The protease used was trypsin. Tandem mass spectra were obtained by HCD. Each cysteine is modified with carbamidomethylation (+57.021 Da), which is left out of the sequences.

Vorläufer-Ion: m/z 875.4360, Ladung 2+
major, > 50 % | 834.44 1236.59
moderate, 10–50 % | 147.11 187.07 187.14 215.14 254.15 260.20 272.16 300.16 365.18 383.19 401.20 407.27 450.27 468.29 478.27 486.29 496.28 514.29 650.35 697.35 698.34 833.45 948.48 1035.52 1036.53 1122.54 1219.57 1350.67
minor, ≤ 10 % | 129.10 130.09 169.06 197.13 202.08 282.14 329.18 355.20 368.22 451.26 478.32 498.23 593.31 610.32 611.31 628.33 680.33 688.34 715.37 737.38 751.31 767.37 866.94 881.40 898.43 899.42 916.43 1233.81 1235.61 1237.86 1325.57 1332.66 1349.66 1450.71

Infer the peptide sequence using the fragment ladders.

Neutral precursor mass: 1748.857 Da, from m/z 875.4360 at charge 2+.

y ladder as read from the C-terminus, with water plus a proton (19.018) as the base:
y1 147.11: +128.09 = K
y2 260.20: +113.09 = L/I
y3 407.27: +147.07 = F
y? 650.35: +243.08 = a gap that could be D + Q, or E + N
y? 737.38: +87.03 = S
y? 834.44: +97.06 = P
y? 948.48: +114.04 = N
y? 1035.52: +87.04 = S
y? 1122.54: +87.02 = S
y? 1236.59: +114.05 = N
y? 1349.66: +113.07 = L/I
y? 1450.71: +101.05 = T
The whole peptide (MH+) lies 299.15 above the last y ion, matching a gap that could be L/I + W

b ladder from the N-terminus, baseline proton = 1.007:
b? 187.07: +186.06 = a gap that could be W, or A + D, or E + G
b? 300.16: +113.09 = L/I
b? 401.20: +101.04 = T
b? 514.29: +113.09 = L/I
b? 628.33: +114.04 = N
b? 715.37: +87.04 = S
b? 916.43: +201.06 = a gap that could be N + S

Reading, N- to C-terminus: <gap 186.06>LTLNSSNPS<gap 243.08>FLK (unresolved stretches are given as masses). I and L are not distinguished.

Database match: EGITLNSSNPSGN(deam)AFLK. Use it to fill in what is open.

EG accounts for the 186.06 gap (calc. 186.064).
GN(deam)A accounts for the 243.08 gap (calc. 243.086).
Total: 1748.858 Da calculated, 1748.857 Da from the precursor.

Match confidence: very high, 99%
Annotated peaks: 834.44 y8, 1236.59 y12, 1122.54 y11, 383.19 b4-H2O, 496.28 b5-H2O, 1035.52 y10, 948.48 y9, 401.20 b4, 187.14 internal-IT-CO, 215.14 internal-IT, 407.27 y3, 260.20 y2, 147.11 y1, 486.29 a5, 650.35 y6, 300.16 b3, 187.07 b2, 697.35 b7-H2O, 698.34 b7-NH3, 514.29 b5, 272.16 a3, 1350.67 y13 isotope, 1219.57 y12-NH3, 899.42 b9-NH3, 1349.66 y13, 1450.71 y14, 130.09 y1-NH3, 737.38 y7, 329.18 internal-TLN, 611.31 b6-NH3, 129.10 y1-H2O, 197.13 internal-IT-H2O, 610.32 b6-H2O, 898.43 b9-H2O, 169.06 b2-H2O, 916.43 b9, 202.08 internal-NS, 1332.66 y13-NH3, 866.94 prec-NH3++, 628.33 b6, 282.14 b3-H2O, 715.37 b7